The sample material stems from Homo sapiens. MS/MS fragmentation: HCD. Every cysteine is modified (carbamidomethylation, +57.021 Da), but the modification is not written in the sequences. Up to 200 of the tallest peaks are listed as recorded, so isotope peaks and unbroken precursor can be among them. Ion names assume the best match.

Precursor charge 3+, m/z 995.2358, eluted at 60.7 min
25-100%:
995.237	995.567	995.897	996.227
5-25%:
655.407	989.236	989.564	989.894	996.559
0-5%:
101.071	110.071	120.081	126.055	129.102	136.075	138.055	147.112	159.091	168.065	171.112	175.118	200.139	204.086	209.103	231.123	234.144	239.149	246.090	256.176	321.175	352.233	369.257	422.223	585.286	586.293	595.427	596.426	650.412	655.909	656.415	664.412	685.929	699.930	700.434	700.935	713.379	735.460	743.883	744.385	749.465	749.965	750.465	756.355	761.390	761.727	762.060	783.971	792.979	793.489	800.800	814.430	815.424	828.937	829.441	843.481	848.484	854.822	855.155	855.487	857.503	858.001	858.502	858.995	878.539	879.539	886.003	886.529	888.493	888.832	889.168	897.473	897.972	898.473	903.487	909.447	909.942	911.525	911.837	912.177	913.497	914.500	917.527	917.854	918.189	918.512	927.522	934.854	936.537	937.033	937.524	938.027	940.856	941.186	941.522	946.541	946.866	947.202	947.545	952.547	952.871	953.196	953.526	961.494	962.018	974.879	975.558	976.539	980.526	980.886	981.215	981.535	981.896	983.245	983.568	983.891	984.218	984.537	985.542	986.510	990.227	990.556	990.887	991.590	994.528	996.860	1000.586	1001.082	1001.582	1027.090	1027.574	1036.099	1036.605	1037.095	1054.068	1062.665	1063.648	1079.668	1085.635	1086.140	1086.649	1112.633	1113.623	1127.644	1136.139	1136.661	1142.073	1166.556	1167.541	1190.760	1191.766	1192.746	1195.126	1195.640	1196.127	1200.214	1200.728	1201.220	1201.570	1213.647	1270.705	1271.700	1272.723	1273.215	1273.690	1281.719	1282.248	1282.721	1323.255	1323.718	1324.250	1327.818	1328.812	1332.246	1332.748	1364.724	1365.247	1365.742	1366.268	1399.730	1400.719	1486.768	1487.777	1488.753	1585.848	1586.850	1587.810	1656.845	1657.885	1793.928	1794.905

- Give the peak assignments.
  imm H 110.07 | b(2)-NH3++ 120.08 | y(1)-H2O 129.10 | imm Y 136.08 | y(1) 147.11 | int(AV) 171.11 | int(AK) 200.14 | int(HA) 209.10 | y(2) 234.14 | b(2)-NH3 239.15 | b(2) 256.18 | y(3) 321.18 | b(3)-NH3 352.23 | b(3) 369.26 | y(4) 422.22 | y(5) 585.29 | y(5) isotope 586.29 | b(5) 595.43 | b(5) isotope 596.43 | b(12)-H2O++ 655.41 | b(12)-H2O++ isotope 655.91 | b(12)-H2O++ 2nd isotope 656.42 | b(12)++ 664.41 | b(13)++ 699.93 | b(13)++ isotope 700.43 | b(13)++ 2nd isotope 700.94 | y(6) 713.38 | y(14)++ 743.88 | y(14)++ isotope 744.39 | b(14)++ 749.47 | b(14)++ isotope 749.97 | b(14)++ 2nd isotope 750.47 | b(15)-H2O++ 783.97 | b(15)++ 792.98 | y(7) 814.43 | y(16)++ 828.94 | y(16)++ isotope 829.44 | b(16)++ 857.50 | b(16)++ isotope 858.00 | b(16)++ 2nd isotope 858.50 | b(8) 878.54 | b(8) isotope 879.54 | b(17)++ 886.00 | y(17)++ 897.47 | y(17)++ isotope 897.97 | y(17)++ 2nd isotope 898.47 | y(8) 913.50 | y(8) isotope 914.50 | b(18)-H2O++ 927.52 | b(18)++ 936.54 | b(18)++ isotope 937.03 | y(9) 984.54 | y(9) isotope 985.54 | precursor-H2O+++ 989.24 | precursor-H2O+++ isotope 989.56 | precursor-H2O+++ 2nd isotope 989.89 | precursor-H2O+++ 3rd isotope 990.23 | precursor+++ 995.24 | precursor+++ isotope 995.57 | precursor+++ 2nd isotope 995.90 | precursor+++ 3rd isotope 996.23 | b(19)++ 1000.59 | b(19)++ isotope 1001.08 | b(19)++ 2nd isotope 1001.58 | b(20)-H2O++ 1027.09 | b(20)++ 1036.10 | b(20)++ isotope 1036.61 | b(10) 1062.67 | b(21)++ 1085.64 | b(21)++ isotope 1086.14 | b(21)++ 2nd isotope 1086.65 | y(10) 1112.63 | b(22)-NH3++ 1127.64 | b(11) 1190.76 | b(11) isotope 1191.77 | y(23)++ 1195.13 | b(23)++ 1200.21 | y(12) 1270.71 | y(12) isotope 1271.70 | b(24)-H2O++ 1272.72 | b(24)-H2O++ isotope 1273.22 | b(25)-H2O++ 1323.26 | b(12) 1327.82 | b(12) isotope 1328.81 | b(25)++ 1332.25 | b(25)++ isotope 1332.75 | y(13) 1399.73 | y(14) 1486.77 | y(14) isotope 1487.78 | y(15) 1585.85 | y(15) isotope 1586.85 | y(17) 1793.93

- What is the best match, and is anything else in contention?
  VRLLLPGELAKHAVSEGTKAVTKYTSSK
Conf.: confident
Could also be: none found